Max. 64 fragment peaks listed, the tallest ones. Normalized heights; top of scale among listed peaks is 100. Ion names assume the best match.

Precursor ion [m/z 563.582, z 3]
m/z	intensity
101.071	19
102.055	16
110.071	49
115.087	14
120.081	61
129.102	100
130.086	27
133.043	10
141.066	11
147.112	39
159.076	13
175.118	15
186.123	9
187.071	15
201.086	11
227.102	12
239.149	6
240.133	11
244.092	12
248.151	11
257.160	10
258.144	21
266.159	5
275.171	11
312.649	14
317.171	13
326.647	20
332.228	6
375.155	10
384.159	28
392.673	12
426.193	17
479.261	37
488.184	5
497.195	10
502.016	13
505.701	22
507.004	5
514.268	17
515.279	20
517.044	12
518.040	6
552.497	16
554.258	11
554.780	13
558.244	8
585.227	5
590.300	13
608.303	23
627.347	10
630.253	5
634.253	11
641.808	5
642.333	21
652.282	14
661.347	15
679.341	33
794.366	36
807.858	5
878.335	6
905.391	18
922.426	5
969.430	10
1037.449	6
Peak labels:
* 147.112 = y1 +K
* 275.171 = y2 +Q
* 479.261 = y4 +GF
* 240.133 = y4²⁺
* 608.303 = y5 +E
* 679.341 = y6 +A
* 794.366 = y7 +D
* 922.426 = y8 +Q
* 1037.449 = y9 +D
* 266.159 = b2 +HK
* 426.193 = b3 +C[+57.0215]
* 652.282 = b5 +PE
* 326.647 = b5²⁺
* 384.159 = b6²⁺ +D
* 505.701 = b8²⁺ +QD
* 634.253 = b11²⁺ +AEG
* 129.102 = y1-H2O
* 130.086 = y1-NH3
* 257.160 = y2-H2O
* 258.144 = y2-NH3
* 590.300 = y5-H2O
* 905.391 = y8-NH3
* 248.151 = b2-H2O
* 375.155 = b6-H2O²⁺
* 878.335 = b7-NH3
* 497.195 = b8-NH3²⁺
* 159.076 = int. DA-CO
* 187.071 = int. DA
* 201.086 = int. AE
* 227.102 = int. PE
* 244.092 = int. DQ
* 101.071 = immonium Q
* 102.055 = immonium E
* 110.071 = immonium H
* 120.081 = immonium F
* 133.043 = immonium C(cam)
Shortlist:
- HKC[+57.0215]PEDQDAEGFQK (0.99)
Calculated mass: 1687.7260 Da
Explained intensity: 72%
Cleavages seen: 11 of 13
Protein match: Cilia- and flagella-associated protein 65 (CFAP65, Q6ZU64)
Organism: Homo sapiens
Residues whose order the peaks leave open: H1-K2, P4-E5

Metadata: Sampled organism(s): Homo sapiens. Enzyme used for proteolysis: trypsin. Fragmentation type: HCD.